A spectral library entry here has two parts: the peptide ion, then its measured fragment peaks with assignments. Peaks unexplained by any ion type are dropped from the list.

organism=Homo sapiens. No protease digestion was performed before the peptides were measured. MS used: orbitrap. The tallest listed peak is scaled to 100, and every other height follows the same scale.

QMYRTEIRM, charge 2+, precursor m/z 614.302
  mz[112.087]=6 (Imm-R-NH3)
  mz[136.076]=25 (Imm-Y)
  mz[150.058]=3 (y1)
  mz[232.111]=8 (a2)
  mz[242.095]=3 (b2-H2O)
  mz[260.107]=3 (b2)
  mz[289.133]=8 (y2-NH3)
  mz[306.159]=4 (y2)
  mz[419.244]=22 (y3)
  mz[484.753]=6 (y7^2)
  mz[548.286]=3 (y4)
  mz[562.244]=3 (b4-NH3)
  mz[649.333]=16 (y5)
  mz[781.366]=17 (a6)
  mz[788.409]=12 (y6-NH3)
  mz[791.348]=3 (b6-H2O)
  mz[792.333]=15 (b6-NH3)
  mz[809.361]=35 (b6)
  mz[894.449]=3 (a7)
  mz[922.447]=5 (b7)
  mz[951.471]=32 (y7-NH3)
  mz[1061.519]=16 (b8-NH3)
  mz[1078.546]=33 (b8)
  mz[1082.514]=14 (y8-NH3)
  mz[1227.595]=100 (parent)
Estimated confidence: 99%